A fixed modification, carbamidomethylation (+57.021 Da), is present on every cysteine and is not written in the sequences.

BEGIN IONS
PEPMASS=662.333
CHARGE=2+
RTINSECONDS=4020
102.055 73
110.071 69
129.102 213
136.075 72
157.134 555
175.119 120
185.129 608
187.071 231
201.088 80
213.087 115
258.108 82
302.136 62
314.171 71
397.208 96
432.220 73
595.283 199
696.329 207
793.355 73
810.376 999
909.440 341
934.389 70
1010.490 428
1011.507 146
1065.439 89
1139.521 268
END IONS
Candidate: LAETVNTYQER [99%]
Chemical formula: C56H90N16O21
Calculated mass: 1322.6466 Da
Bonds covered: 8 of 10
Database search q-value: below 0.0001
From protein: Dynein heavy chain, cytoplasmic (dhc-1, Q19020)
Residues whose order the peaks leave open: L1-A2, Q9-E10
Identified fragments: y1 (175.119) | y3 (432.220) | y4 (595.283) | y5 (696.329) | y6 (810.376) | y7 (909.440) | y8 (1010.490) | y9 (1139.521) | b2 (185.129) | b3 (314.171) | y6-NH3 (793.355) | b4-H2O (397.208) | a2 (157.134) | int(AE) (201.088) | int(QE) (258.108) | int(AET) (302.136) | immonium E (102.055) | immonium Y (136.075)

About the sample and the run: Taxon: Caenorhabditis elegans. Sample details: material: whole animals, neuronal proteins labelled by TurboID; genotype: pan-neuronal pkc-1(A160E) gain of function; pan-neuronal TurboID; time: young adult; extract: streptavidin-enriched proteins, total peptides. Digest: trypsin. The peptide ions were fragmented by HCD; the mass spectrometer was Q Exactive HF.